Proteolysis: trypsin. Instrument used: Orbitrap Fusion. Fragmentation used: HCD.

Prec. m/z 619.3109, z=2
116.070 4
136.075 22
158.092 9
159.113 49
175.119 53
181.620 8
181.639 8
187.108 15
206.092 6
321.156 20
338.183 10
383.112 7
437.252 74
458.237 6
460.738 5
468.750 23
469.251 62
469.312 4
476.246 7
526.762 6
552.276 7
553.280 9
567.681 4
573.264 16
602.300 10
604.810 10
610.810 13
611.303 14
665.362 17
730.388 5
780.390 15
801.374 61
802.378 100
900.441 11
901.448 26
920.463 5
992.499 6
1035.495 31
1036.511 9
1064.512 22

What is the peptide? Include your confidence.
SVDRDLDVYR
Certainty: 99%

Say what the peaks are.
y1 (175.12), y2 (338.18), y3 (437.25), y4 (552.28), y5 (665.36), y6 (780.39), y7(2+) (468.75), b2 (187.11), b4 (458.24), b5 (573.26), b7 (801.37), b8 (900.44), y1-NH3 (158.09), y2-NH3 (321.16), a2 (159.11), imm(Y) (136.08)

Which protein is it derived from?
Protein THYLAKOID FORMATION 1, chloroplastic (THF1, Q9SKT0), residues 235 to 244.

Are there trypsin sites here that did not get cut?
1 in total, after R4.